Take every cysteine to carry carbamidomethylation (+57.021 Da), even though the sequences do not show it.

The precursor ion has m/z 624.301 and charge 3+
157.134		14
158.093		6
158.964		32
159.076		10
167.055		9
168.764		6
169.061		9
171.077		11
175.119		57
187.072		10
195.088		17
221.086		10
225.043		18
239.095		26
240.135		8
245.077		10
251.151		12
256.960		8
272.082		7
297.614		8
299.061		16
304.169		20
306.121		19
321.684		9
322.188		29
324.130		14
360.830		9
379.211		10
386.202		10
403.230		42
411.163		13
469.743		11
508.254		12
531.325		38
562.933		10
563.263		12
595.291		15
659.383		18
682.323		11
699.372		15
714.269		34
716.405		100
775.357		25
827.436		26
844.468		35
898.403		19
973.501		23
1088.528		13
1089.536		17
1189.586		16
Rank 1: ALHGESSTDEQGQKVER
Confidence in the match: 0.99
PTMs: none
Elemental formula: C75H123N25O31
Calculated mass: 1869.8817 Da
From protein: Small ribosomal subunit protein eS1 (RPS1, A0A175WDK0)
Taxon: Madurella mycetomatis
Measured neutral mass: 1869.881 Da
Order not shown by the fragments: A1-H3, V15-E16
Annotated peaks: 157.134 -> a2, 158.093 -> y1-NH3, 159.076 -> internal GE-CO, 169.061 -> internal GE-H2O, 175.119 -> y1, 187.072 -> internal GE, 195.088 -> internal HG, 245.077 -> internal DE, 251.151 -> internal LH, 306.121 -> internal HGE-H2O, 321.684 -> y5-NH3²⁺, 322.188 -> b3, 324.130 -> internal HGE, 379.211 -> b4, 386.202 -> y3-NH3, 403.230 -> y3, 411.163 -> internal HGES, 508.254 -> b5, 531.325 -> y4, 595.291 -> b6, 659.383 -> y5, 682.323 -> b7, 699.372 -> y6-NH3, 716.405 -> y6, 775.357 -> y14²⁺, 827.436 -> y7-NH3, 844.468 -> y7, 898.403 -> b9, 973.501 -> y8, 1088.528 -> y9, 1089.536 -> y9+i, 1189.586 -> y10

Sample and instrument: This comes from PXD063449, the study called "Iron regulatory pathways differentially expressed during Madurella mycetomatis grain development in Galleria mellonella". The origin of the sample is Madurella mycetomatis. Madurella mycetomatis grain formation was studied in a Galleria mellonella larval infection model by transcriptomics. Conditions of this sample: strain: MM55; material: mycelia; treatment: iron limitation; time: 7 days; medium: iron-deplete yeast nitrogen base with glucose and glutamine, pH 6.5; extract: SDS lysate, FASP tryptic digest. Enzymatic digestion was performed using trypsin. The instrument was Q Exactive, and the fragmentation method was HCD.